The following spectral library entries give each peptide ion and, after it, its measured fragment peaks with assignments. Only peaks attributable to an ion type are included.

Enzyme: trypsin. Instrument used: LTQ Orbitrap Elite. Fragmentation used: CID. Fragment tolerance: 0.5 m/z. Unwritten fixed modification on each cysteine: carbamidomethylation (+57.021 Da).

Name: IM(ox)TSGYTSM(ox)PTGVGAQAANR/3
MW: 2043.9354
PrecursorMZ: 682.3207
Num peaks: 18
360.3 13 y3
431.2 37 y4
521.4 100 y11^2
559.3 31 y5
593.0 10 b11-H2O^2
594.8 24 y12^2
630.4 32 y6
638.5 22 y13^2
687.4 63 y7
688.4 14 y7 13C
744.1 12 b15^2
770.3 17 b7 or y15^2
786.5 15 y8
843.5 71 y9
986.4 21 b9-H2O
1004.4 44 b9
1005.5 12 b9 13C
1041.6 46 y11
Match confidence: 99%